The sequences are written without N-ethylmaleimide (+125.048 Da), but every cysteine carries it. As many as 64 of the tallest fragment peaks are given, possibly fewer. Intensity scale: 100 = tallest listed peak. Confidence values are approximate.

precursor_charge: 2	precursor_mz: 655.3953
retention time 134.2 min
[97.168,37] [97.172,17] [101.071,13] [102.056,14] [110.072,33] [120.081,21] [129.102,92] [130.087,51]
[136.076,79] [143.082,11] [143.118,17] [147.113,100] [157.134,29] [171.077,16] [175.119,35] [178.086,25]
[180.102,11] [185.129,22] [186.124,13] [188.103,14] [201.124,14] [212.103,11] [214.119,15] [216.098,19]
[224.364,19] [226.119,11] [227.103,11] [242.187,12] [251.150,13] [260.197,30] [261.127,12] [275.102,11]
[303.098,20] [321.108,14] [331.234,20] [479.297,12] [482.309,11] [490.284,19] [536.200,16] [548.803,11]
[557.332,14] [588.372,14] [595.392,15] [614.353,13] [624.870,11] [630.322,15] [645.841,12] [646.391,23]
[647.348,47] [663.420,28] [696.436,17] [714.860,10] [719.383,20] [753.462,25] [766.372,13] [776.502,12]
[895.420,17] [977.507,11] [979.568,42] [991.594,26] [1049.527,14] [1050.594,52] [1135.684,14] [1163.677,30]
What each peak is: immonium E = 102.056; y1-H2O = 129.102; y1-NH3 = 130.087; y1 = 147.113; y2-H2O = 242.187; y2 = 260.197; y3 = 331.234; b4 = 482.309; b9^2 = 490.284; y5 = 557.332; b5 = 595.392; y6 = 614.353; parent-H2O^2 = 646.391; b6 = 696.436; b7 = 753.462; b10 = 1050.594; a11 = 1135.684; b11 = 1163.677
Call: [Acetyl]-RIVALTGPEALK
Reliability: 55%
Also possible: nothing close
Precursor neutral mass: 1308.776 Da

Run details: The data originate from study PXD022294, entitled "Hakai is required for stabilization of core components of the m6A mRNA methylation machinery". Source organism: Drosophila melanogaster. Sample details: strain: S2R+; material: cells; genotype: control knockdown (lacZ dsRNA). Peptides were produced with trypsin as the protease. MS2 spectra: HCD, acquired on Q Exactive Plus.